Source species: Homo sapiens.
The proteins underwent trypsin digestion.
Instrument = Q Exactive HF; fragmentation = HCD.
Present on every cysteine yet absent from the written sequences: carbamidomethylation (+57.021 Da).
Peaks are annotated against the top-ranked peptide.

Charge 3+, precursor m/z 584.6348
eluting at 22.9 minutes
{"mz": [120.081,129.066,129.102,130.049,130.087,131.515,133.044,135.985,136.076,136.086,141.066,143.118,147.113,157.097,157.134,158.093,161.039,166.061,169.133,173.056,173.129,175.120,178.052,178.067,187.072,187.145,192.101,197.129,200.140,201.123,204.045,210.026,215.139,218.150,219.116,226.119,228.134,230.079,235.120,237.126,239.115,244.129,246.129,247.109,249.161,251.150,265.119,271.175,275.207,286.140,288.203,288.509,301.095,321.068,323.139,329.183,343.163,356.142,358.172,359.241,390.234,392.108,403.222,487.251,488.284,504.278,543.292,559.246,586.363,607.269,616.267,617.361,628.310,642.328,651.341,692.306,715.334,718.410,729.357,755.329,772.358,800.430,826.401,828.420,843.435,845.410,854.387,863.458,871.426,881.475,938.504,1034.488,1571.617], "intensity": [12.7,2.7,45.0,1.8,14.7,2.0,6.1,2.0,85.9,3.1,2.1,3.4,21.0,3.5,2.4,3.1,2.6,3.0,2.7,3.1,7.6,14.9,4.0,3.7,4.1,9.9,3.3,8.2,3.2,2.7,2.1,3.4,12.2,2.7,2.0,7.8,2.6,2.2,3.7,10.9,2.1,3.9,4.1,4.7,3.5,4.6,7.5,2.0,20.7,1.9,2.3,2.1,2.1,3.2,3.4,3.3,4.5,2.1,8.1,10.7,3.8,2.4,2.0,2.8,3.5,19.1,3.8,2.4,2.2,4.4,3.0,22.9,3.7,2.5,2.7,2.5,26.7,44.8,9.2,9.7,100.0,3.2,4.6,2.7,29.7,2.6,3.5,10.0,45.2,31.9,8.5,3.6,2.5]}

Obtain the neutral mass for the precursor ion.
1750.883 Da, obtained as 3 × (m/z − 1.00728).

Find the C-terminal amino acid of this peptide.
Lysine, K.

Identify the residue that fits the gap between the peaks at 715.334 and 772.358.
Spacing 57.024 -> glycine (G), residue mass 57.021.

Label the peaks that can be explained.
y1 at 147.11 | y2 at 275.21 | y3 at 390.23 | y4 at 504.28 | y5 at 617.36 | y6 at 718.41 | y7 at 881.48 | b1 at 157.10 | b4 at 543.29 | b6 at 715.33 | b6²⁺ at 358.17 | b7 at 772.36 | b8 at 871.43 | b9 at 1034.49 | y1-NH3 at 130.09 | y4-NH3 at 487.25 | y4-NH3²⁺ at 244.13 | y7-H2O at 863.46 | b7-NH3 at 755.33 | a1 at 129.10 | a8 at 843.44 | int GD at 173.06 | int EG at 187.07 | int TL-CO at 187.15 | int TL-H2O at 197.13 | int LN-CO at 200.14 | int TL at 215.14 | int LN at 228.13 | int ND at 230.08 | int YT-H2O at 247.11 | int YT at 265.12 | int TLN at 329.18 | int LND at 343.16 | immonium Y at 136.08

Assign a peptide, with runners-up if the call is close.
(+43.01)-LRTEGDGVYTLNDKK
Reliability: strong
Other candidates: none close

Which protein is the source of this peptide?
Haptoglobin (HP, P00738), residues 58 to 72; the same sequence is also encoded elsewhere (other genes: 1).

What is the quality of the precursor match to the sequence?
The error is -1.4 ppm, given a calculated m/z of 584.6356.